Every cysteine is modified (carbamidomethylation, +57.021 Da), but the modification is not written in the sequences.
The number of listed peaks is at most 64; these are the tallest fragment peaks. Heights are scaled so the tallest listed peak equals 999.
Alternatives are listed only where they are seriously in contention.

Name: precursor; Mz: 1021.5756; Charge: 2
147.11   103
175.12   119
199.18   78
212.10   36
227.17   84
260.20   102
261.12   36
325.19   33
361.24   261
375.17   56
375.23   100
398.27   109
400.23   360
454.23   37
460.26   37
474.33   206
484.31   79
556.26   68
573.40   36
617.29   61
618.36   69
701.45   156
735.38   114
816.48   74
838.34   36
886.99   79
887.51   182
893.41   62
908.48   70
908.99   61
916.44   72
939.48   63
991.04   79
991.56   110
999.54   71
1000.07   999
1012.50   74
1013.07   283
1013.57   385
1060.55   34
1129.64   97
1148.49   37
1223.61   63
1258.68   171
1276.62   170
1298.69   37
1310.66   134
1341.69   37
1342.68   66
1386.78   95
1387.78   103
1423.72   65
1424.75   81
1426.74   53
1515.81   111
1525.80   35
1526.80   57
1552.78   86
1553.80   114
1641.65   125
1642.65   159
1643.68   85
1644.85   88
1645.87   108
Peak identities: y1 +K 147.11, y2 +L 260.20, y3 +T 361.24, y4 +L 474.33, y5 +V 573.40, y6 +Q 701.45, y7 +D 816.48, y8 +A 887.51, y10 +EL 1129.64, y11 +E 1258.68, y12 +K 1386.78, y13 +E 1515.81, y14 +E 1644.85, y15++ +K 886.99, b3 +[Carbamyl]-LLK 398.27, b11 1341.69, b12++ +Q 735.38, precursor-NH3++ 1013.07, precursor-NH3++ M+1 1013.57, y12 M+1 1387.78
Interpretation: [Carbamyl]-LLKEEKEELADQVLTLK
Posterior probability: 0.99
Not ruled out: -
Precursor error: +2.9 ppm; Share of listed intensity explained: 39%; Bond coverage: 14 of 16; Protein: E3 ubiquitin-protein ligase BRE1A (RNF20, Q5VTR2); Position in protein: 776-792; Order not fixed by the main ion series: L1-L2, E8-L9
Looks chimeric with: YPNIELSYEVVDKDSIR, charge 2, m/z 1020.52; its peaks: y1 175.12, b2 261.12, b3 375.17, y3 375.23, b5 617.29, y5 618.36, y11 1310.66, y13 1552.78

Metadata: The sample originates from Homo sapiens. Sample conditions: strain: LoVo. The protein sample was treated with trypsin for digestion. Peptides were fragmented with HCD.